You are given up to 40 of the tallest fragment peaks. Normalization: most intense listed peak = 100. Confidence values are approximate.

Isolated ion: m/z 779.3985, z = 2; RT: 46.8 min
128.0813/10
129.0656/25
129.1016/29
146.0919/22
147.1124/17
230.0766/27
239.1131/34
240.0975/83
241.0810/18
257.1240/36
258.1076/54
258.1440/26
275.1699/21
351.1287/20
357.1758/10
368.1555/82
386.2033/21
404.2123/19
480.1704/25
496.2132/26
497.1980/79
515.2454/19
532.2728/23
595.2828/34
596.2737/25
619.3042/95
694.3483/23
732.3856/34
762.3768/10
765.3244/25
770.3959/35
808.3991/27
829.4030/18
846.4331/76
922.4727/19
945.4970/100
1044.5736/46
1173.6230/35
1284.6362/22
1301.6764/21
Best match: QQQEVVNLSQEQK (confident, 99%)
Monoisotopic mass: 1556.7794 Da
Error: +1.9 ppm
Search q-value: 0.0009
Taxon: Mytilus edulis
Neutral mass: 1556.782 Da
Peptide ends: one end was not made by the enzyme
Interpreted peaks:
147.1124 y1
275.1699 y2
404.2123 y3
532.2728 y4
619.3042 y5
732.3856 y6
846.4331 y7
945.4970 y8
1044.5736 y9
1173.6230 y10
1301.6764 y11
257.1240 b2
129.1016 y1-H2O
258.1440 y2-NH3
386.2033 y3-H2O
515.2454 y4-NH3
829.4030 y7-NH3
1284.6362 y11-NH3
239.1131 b2-H2O
240.0975 b2-NH3
368.1555 b3-NH3
496.2132 b4-H2O
497.1980 b4-NH3
595.2828 b5-H2O
596.2737 b5-NH3
694.3483 b6-H2O
808.3991 b7-H2O
922.4727 b8-NH3
770.3959 precursor-H2O^2+
258.1076 QE internal
357.1758 QEV internal

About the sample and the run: Organism: Mytilus edulis. Sample details: material: digestive gland mitochondria; extract: phosphoprotein enrichment; treatment: hypoxia-reoxygenation (10 min anoxia, 15 min reoxygenation). Digestion was done with trypsin. Instrument: Q Exactive.